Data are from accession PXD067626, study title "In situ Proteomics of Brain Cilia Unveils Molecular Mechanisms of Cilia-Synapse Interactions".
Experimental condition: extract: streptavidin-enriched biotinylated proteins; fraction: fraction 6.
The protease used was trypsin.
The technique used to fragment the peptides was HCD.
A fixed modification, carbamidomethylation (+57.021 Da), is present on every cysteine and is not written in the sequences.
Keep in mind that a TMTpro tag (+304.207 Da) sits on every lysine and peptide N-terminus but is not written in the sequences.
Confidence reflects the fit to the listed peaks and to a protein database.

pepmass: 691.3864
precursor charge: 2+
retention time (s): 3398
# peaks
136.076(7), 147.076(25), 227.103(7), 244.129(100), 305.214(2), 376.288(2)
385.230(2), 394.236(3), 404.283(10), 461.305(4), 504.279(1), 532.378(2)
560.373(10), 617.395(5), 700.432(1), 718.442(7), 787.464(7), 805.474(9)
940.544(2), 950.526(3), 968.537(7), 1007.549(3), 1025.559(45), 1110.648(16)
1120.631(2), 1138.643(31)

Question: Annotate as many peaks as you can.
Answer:
147.076 y1
244.129 y2
404.283 b1
461.305 b2
560.373 b3
617.395 b4
718.442 b5
805.474 b6
968.537 b7
1025.559 b8
1138.643 b9
227.103 y2-NH3
700.432 b5-H2O
787.464 b6-H2O
950.526 b7-H2O
1007.549 b8-H2O
1120.631 b9-H2O
376.288 a1
532.378 a3
940.544 a7
1110.648 a9
136.076 imm(Y)
305.214 whole tag

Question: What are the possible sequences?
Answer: VGVGTSYGLPQ, probability 0.99

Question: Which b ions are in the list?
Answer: b1, b2, b3, b4, b5, b6, b7, b8 and b9.

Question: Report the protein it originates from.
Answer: Neurobeachin (Nbea, Q9EPN1), residues 2247 to 2257.

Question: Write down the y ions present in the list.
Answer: y1 and y2.